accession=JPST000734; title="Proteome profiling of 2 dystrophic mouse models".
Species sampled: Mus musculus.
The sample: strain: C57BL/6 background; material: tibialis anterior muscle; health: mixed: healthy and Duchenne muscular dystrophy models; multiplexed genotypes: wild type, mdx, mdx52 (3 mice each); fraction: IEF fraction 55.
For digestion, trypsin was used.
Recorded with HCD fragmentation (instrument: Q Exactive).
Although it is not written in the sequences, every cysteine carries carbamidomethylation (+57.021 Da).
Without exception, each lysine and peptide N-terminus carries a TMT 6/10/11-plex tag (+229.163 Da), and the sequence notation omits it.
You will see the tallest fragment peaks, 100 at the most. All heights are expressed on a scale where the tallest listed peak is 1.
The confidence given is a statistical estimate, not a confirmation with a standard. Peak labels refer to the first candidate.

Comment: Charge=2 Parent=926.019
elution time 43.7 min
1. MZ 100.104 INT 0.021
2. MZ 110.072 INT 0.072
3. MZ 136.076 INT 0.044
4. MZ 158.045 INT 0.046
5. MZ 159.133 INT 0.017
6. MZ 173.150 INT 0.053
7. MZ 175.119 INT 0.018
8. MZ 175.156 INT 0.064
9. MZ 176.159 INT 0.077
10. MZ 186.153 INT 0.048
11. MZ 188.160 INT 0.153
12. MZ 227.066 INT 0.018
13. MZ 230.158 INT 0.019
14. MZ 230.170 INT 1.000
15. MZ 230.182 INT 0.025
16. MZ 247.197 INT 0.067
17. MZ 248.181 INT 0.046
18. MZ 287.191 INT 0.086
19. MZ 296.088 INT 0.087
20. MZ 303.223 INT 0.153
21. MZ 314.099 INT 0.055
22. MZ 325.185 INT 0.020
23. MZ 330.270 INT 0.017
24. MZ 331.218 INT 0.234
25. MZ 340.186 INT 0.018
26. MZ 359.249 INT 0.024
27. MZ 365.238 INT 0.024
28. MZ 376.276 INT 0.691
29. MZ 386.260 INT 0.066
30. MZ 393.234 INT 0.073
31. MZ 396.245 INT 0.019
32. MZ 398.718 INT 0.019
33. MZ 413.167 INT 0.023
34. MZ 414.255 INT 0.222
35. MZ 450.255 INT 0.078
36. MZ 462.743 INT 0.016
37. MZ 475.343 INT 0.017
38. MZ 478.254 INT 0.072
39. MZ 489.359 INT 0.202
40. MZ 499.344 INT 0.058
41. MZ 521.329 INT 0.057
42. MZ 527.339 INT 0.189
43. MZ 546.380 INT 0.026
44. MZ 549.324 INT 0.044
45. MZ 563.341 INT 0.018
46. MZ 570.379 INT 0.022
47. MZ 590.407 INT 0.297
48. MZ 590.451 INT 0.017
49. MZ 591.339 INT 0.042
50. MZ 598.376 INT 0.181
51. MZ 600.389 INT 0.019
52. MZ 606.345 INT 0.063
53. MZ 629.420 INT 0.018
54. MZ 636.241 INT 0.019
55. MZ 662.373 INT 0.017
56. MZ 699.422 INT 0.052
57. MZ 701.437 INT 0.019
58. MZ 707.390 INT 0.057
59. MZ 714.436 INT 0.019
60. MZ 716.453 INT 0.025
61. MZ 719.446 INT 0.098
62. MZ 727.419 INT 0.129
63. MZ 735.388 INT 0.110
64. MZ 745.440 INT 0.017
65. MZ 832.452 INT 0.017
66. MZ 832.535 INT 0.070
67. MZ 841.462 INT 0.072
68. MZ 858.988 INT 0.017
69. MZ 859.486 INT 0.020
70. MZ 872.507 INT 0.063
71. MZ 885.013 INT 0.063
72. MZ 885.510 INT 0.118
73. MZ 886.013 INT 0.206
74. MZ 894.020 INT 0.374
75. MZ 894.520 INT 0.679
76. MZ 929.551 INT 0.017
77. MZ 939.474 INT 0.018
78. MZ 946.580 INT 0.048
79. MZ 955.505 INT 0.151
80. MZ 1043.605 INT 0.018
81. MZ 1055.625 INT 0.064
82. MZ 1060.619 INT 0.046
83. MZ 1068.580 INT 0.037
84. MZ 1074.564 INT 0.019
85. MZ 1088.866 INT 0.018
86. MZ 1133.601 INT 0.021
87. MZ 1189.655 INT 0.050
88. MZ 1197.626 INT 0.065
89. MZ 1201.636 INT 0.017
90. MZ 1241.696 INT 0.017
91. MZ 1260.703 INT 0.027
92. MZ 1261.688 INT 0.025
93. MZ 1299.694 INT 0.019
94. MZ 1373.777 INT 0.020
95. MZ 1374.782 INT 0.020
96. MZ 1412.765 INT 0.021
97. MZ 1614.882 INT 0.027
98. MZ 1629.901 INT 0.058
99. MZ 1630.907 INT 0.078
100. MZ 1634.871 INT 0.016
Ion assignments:
376.276 y(1)+ +K
489.359 y(2)+ +L
590.407 y(3)+ +T
719.446 y(4)+ +E
832.535 y(5)+ +L
946.580 y(6)+ +N
1060.619 y(7)+ +N
1189.655 y(8)+ +E
1260.703 y(9)+ +A
1373.777 y(10)+ +L
331.218 b(1)+ +T
478.254 b(2)+ +M(ox)
591.339 b(3)+ +L
662.373 b(4)+ +A
359.249 y(1)-NH3+
701.437 y(4)-H2O+
929.551 y(6)-NH3+
1043.605 y(7)-NH3+
414.255 b(2)-CH4SO+
527.339 b(3)-CH4SO+
598.376 b(4)-CH4SO+
727.419 b(5)-CH4SO+
841.462 b(6)-CH4SO+
955.505 b(7)-CH4SO+
1197.626 b(9)-CH4SO+
303.223 a(1)+
450.255 a(2)+
563.341 a(3)+
894.020 precursor-CH4SO++
230.170 tag ion
894.520 precursor-CH4SO++ iso1
1374.782 y(10)+ iso1
ID: TM(ox)LAENNLETLK
Confidence: near certain, 99%
Chemical formula: C74[13C]8H141N17[15N]2O26S; Cleavages seen: 11 of 11; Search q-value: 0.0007